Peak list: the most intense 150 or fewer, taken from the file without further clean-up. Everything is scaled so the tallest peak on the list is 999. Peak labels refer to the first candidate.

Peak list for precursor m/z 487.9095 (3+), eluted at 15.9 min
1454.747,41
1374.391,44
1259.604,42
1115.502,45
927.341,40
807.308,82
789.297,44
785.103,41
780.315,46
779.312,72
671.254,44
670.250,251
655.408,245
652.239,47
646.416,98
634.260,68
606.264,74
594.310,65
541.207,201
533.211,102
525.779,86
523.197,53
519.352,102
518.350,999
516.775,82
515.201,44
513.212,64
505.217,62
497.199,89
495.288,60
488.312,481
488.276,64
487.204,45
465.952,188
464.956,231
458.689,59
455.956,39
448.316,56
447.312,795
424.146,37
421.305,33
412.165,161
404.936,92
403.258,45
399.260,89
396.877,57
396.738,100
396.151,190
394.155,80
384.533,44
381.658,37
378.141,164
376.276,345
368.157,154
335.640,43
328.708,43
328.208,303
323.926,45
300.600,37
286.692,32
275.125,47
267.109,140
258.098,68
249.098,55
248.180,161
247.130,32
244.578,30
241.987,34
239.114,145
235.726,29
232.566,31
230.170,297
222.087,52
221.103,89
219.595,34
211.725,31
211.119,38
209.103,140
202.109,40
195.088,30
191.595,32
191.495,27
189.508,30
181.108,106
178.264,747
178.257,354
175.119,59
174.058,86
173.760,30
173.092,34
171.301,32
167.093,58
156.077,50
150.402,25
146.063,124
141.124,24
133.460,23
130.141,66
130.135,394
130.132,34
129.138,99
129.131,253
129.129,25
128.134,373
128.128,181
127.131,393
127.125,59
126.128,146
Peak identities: 376.28 is y_1, 447.31 is y_2, 518.35 is y_3, 655.41 is y_4, 328.21 is y_4(2+), 396.74 is y_5(2+), 525.78 is y_7(2+), 594.31 is y_8(2+), 174.06 is b_1, 412.17 is b_3, 541.21 is b_4, 670.25 is b_5, 807.31 is b_6, 516.78 is y_7-H2O(2+), 394.16 is b_3-H2O, 523.20 is b_4-H2O, 652.24 is b_5-H2O, 789.30 is b_6-H2O, 146.06 is a_1, 513.21 is a_4, 779.31 is a_6, 181.11 is HA-CO internal, 209.10 is HA internal, 211.12 is TH-CO internal, 221.10 is TH-H2O internal, 239.11 is TH internal, 247.13 is HH-CO internal, 249.10 is HE-H2O internal, 267.11 is HE internal, 275.13 is HH internal, 368.16 is THE internal, 378.14 is HEE-H2O internal, 396.15 is HEE internal, 497.20 is THEE internal, 533.21 is HEEH internal, 230.17 is cleaved tag, 126.13 is tag reporter, 127.13 is tag reporter, 127.13 is tag reporter, 128.13 is tag reporter, 128.13 is tag reporter, 129.13 is tag reporter, 129.13 is tag reporter, 129.14 is tag reporter, 130.13 is tag reporter, 130.14 is tag reporter, 130.14 is tag reporter, 328.71 is y_4(2+) 13C, 448.32 is y_2 13C, 519.35 is y_3 13C, 671.25 is b_5 13C, 780.32 is a_6 13C
ID: [Acetyl]-MTHEEHHAAK[TMT6plex]
P(correct): 99%
Elemental formula: C59[13C]4H97N18[15N]O19S; Theoretical neutral mass: 1460.7033 Da; Explained intensity: 65%; Backbone bonds with an ion: 9 of 9; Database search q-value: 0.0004; Observed mass: 1460.707 Da

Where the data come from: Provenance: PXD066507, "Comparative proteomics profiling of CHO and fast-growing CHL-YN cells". Organism(s): Cricetulus griseus. Digestion: trypsin. MS2 spectra: HCD, acquired on Orbitrap Fusion Lumos.